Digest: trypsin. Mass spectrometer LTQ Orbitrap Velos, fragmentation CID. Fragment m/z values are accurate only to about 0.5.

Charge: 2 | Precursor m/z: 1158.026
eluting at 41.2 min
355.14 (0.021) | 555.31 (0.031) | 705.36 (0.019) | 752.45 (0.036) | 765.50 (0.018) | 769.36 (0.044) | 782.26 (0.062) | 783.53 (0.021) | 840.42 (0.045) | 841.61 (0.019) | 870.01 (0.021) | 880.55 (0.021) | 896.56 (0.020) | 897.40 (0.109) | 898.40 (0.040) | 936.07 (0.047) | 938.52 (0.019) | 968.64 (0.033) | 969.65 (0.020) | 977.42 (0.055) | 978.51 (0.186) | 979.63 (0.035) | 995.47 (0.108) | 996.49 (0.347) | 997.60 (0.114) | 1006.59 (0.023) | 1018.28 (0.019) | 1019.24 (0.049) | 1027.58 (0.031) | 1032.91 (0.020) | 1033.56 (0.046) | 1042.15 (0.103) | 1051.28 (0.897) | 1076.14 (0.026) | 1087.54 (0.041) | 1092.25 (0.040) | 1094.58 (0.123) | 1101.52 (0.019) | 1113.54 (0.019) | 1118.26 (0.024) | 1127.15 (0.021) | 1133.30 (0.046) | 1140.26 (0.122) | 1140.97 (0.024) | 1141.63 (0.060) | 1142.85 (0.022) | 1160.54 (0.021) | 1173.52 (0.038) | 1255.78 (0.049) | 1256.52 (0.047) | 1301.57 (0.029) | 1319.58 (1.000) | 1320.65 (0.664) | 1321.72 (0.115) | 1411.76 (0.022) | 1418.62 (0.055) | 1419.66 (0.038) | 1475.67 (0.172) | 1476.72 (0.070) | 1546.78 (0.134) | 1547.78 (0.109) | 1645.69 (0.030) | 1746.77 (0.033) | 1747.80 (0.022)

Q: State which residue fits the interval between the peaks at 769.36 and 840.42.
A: It works out to 71.06, which fits alanine (A) (residue mass 71.04).

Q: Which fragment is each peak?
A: 995.47 -> y10; 1319.58 -> y13 +PAR; 1418.62 -> y14 +V; 1475.67 -> y15 +G; 1645.69 -> y17 +VA; 1746.77 -> y18 +T; 1051.28 -> y22 2+; 769.36 -> b8; 840.42 -> b9 +A; 897.40 -> b10 +G; 996.49 -> b11 +V; 977.42 -> y10-H2O; 1301.57 -> y13-H2O; 1042.15 -> y22-H2O 2+; 978.51 -> b11-H2O; 355.14 -> a4; 1546.78 -> y16 or b16-H2O; 841.61 -> b9 isotope; 979.63 -> b11-H2O isotope; 997.60 -> b11 isotope; 1419.66 -> y14 isotope; 1476.72 -> y15 isotope; 1747.80 -> y18 isotope

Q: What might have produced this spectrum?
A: DVPAGETVAGVPARPM[Oxidation]SGDETDGA - confident

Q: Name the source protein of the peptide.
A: Acyltransferase (JK351_09800, A0A8T5C0X3), residues 157 to 180.